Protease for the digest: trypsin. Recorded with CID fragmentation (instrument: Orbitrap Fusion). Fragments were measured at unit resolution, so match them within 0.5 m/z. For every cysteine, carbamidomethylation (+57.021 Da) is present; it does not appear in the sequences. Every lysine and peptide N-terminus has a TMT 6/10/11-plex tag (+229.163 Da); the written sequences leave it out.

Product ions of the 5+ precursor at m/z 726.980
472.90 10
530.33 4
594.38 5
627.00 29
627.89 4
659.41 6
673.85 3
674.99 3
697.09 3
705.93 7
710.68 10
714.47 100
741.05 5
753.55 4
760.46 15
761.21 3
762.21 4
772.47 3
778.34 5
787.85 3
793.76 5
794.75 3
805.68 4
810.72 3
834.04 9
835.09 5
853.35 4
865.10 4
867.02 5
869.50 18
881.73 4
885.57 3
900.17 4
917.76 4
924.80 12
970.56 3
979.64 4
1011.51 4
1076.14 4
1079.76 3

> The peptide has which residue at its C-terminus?
Lysine, symbol K.

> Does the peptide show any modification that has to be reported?
Yes. To be listed: oxidation on M22.

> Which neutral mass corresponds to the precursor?
Neutral mass: 3629.864 Da; formula: (m/z − 1.00728) × 5.

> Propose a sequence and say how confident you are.
VEEKPPNPMEGMTEEQKEHEAM(ox)K (prob. 98%)

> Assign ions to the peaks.
b7(2+) (627.00); b18(3+) (924.80); b4(2+) (472.90); b11(2+) (834.04); y3 (594.38); y14(2+) (1076.14); y13(2+) (1011.51)

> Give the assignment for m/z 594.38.
That peak, m/z 594.38, is y3: the last 3 residues (AMK), charge 1+.

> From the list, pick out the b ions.
b4, b7, b11 and b18.